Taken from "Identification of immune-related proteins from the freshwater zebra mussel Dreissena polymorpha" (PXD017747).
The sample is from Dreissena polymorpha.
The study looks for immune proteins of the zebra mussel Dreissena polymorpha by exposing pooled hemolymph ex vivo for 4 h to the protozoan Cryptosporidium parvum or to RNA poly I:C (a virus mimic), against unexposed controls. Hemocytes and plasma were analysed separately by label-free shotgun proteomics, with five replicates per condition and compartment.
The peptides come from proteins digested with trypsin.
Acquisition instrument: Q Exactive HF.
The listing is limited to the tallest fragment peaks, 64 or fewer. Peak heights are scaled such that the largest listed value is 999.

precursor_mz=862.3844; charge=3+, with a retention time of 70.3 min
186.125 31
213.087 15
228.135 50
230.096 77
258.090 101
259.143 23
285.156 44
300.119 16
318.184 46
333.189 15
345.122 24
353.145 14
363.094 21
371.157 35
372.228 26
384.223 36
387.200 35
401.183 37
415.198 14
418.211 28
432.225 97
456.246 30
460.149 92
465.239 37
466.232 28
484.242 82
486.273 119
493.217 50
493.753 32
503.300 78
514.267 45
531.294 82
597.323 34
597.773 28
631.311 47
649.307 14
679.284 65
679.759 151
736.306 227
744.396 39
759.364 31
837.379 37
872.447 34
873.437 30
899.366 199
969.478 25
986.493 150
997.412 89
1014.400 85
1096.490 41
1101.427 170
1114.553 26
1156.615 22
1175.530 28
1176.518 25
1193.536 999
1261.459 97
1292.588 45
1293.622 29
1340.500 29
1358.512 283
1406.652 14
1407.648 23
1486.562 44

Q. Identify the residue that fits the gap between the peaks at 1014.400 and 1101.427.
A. The two peaks differ by 87.027; this matches serine (S), residue mass 87.032.

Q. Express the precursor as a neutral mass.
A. A neutral mass of 2584.131 Da follows from (m/z − 1.00728) × 3.

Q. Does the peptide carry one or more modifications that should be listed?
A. Yes, it carries carbamidomethylation on C15 and carbamidomethylation on C22.

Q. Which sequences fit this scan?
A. IPDSALFQGGIGAPC[+57.0215]SDYGGEC[+57.0215]SAR
Reliability: secure, 99%

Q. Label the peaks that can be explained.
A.
internal-GGI 228.135
internal-GGIG 285.156
internal-PDS 300.119
y3 333.189
internal-PC[+57.0215]S 345.122
internal-PDSA 371.157
a5 456.246
internal-PC[+57.0215]SD 460.149
b5-H2O 466.232
b5 484.242
y4 493.217
b6 597.323
internal-PDSALF 631.311
y6 679.284
y12²⁺ 679.759
y7 736.306
b7 744.396
b8 872.447
y8 899.366
b10-NH3 969.478
b10 986.493
y9 1014.400
y10 1101.427
b12 1156.615
y11 1261.459
y12-H2O 1340.500
y12 1358.512
y14 1486.562
Further peaks fit a co-eluting peptide: FGLNVPVC[+57.0215]TSSGSWGR, 2+, precursor 862.42. Ions: b3 318.184, b4 432.225, b5 531.294, y6 649.307, y9 997.412, y10 1096.490, y11 1193.536, y13 1406.652